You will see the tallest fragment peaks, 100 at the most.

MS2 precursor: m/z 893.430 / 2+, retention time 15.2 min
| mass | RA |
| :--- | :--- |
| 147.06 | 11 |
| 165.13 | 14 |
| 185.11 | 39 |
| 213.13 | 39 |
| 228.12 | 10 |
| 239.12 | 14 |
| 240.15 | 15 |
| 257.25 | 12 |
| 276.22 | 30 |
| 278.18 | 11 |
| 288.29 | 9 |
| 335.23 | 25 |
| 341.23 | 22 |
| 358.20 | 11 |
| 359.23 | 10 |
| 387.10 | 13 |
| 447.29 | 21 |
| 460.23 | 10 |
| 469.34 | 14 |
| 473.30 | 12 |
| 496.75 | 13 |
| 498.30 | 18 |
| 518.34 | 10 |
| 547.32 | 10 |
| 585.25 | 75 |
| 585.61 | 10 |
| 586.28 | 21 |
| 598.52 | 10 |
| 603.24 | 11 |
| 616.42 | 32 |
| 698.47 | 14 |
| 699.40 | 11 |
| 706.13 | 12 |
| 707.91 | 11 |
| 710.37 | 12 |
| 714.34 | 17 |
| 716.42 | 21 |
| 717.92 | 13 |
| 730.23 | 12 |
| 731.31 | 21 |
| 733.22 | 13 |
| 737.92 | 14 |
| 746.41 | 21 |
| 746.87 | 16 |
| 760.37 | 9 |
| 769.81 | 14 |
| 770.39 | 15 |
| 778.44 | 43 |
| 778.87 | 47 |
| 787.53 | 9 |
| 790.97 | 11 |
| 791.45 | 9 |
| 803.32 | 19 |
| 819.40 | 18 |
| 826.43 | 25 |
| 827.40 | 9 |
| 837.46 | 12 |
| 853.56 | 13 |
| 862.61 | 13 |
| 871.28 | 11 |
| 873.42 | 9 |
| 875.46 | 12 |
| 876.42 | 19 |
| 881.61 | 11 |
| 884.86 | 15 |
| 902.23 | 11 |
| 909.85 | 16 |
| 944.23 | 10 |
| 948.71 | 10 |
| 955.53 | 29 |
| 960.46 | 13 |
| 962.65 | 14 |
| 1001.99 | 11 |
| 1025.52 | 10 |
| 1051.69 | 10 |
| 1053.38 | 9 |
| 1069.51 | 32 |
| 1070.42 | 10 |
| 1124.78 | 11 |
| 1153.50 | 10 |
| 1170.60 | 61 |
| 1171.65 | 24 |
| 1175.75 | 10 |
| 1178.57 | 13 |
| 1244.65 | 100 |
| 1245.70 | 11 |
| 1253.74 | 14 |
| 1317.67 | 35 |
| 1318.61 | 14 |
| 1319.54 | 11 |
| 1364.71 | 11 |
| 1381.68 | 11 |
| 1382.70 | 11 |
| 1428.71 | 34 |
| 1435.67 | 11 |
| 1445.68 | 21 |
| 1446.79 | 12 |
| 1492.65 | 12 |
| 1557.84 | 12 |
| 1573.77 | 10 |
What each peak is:
585.25	y5
1170.60	y10
778.44	y13-H2O 2+
185.11	a2
213.13	b2
1317.67	y11
616.42	b5
1069.51	y9
955.53	y8
826.43	y7
335.23	y3
1171.65	y10 isotope
341.23	b3
1445.68	y12
498.30	y4
1318.61	y11 isotope
698.47	y6
469.34	b4
960.46	b8
1446.79	y12 isotope
147.06	y1
278.18	y2
1573.77	y13
1070.42	y9 isotope
787.53	y13 2+
827.40	y7 isotope
Likeliest peptide: LVQQM[Oxidation]TNEQISYGMK, 0.99
Mods: oxidation on M5; Explained intensity: 37%; Backbone bonds with an ion: 13 of 14; From protein: Geranylgeranyl reductase (Nmar_1514, A9A4V6); Protein positions: 383-397; Neutral mass: 1784.845 Da

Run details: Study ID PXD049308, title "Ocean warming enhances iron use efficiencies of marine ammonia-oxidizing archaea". Derived from Nitrosopumilus maritimus SCM1. Experimental condition: strain: SCM1; material: whole cells; medium: trace metal clean medium with 1 mM ammonia. The protease used was trypsin. Run on Orbitrap Fusion. MS2 resolution: low (0.5 m/z tolerance).